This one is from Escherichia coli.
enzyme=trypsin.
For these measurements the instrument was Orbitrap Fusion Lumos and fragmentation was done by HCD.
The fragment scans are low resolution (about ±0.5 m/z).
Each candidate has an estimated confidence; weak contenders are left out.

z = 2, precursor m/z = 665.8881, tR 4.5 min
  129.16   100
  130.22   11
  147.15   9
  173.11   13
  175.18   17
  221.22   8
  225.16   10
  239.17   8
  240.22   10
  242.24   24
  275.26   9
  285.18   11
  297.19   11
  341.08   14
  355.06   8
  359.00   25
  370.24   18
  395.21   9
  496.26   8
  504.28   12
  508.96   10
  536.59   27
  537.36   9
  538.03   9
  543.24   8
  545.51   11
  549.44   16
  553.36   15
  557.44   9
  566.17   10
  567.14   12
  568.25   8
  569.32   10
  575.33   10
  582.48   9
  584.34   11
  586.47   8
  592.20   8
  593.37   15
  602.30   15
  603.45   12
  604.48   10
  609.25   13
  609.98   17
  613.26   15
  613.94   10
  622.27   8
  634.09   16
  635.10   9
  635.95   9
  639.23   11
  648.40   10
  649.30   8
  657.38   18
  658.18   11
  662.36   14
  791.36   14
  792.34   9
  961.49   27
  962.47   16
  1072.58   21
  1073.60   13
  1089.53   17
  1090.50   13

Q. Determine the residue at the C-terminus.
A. The residue is lysine (K).

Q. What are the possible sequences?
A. LKQGIESATQKK, firm, 99%

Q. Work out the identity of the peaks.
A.
- 147.15: y1+
- 275.26: y2+
- 504.28: y4+
- 575.33: y5+
- 662.36: y6+
- 791.36: y7+
- 961.49: y9+
- 1089.53: y10+
- 545.51: y10++
- 242.24: b2+
- 370.24: b3+
- 129.16: y1-H2O+
- 1072.58: y10-NH3+
- 225.16: b2-NH3+
- 792.34: y7+ isotope
- 962.47: y9+ isotope
- 1073.60: y10-NH3+ isotope
- 1090.50: y10+ isotope